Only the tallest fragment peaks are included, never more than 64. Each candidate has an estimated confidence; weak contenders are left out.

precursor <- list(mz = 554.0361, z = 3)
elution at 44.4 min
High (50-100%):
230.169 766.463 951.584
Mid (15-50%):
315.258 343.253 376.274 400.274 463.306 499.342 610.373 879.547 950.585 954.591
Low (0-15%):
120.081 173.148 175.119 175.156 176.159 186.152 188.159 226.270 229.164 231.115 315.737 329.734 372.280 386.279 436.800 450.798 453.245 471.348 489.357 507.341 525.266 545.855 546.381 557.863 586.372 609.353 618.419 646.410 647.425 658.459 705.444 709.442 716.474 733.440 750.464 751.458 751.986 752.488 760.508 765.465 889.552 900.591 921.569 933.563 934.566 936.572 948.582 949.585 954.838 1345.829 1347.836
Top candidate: [TMT6plex]-K[TMT6plex]ALELTGLK[TMT6plex]
Certainty: good, 90%
Lower-ranked matches: none
PTMs: a TMT 6/10/11-plex tag on the N-terminus, a TMT 6/10/11-plex tag on K1 and a TMT 6/10/11-plex tag on K9
Formula: C68[13C]12H141N14[15N]3O19
Mass error: -2.3 ppm
Intensity explained: 27%
Cleavage: one end was not made by the enzyme
Residues whose order the peaks leave open: K1-A2
Assignments:
230.17: intact tag
329.73: b2^2
376.27: y1
386.28: b3^2
450.80: b4^2
471.35: y2-H2O
489.36: y2
507.34: b5^2
546.38: y3
557.86: b6^2
586.37: b7^2
647.43: y4
658.46: b2
760.51: y5
889.55: y6
900.59: b4

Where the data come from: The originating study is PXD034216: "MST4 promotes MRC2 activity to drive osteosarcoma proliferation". The sample was prepared from Homo sapiens. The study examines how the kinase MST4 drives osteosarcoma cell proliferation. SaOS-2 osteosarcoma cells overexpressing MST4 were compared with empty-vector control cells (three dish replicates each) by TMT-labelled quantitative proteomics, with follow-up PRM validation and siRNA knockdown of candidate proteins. Enzymatic digestion was performed using trypsin. Mass spectrometer: Orbitrap Fusion. Fragmentation method: HCD.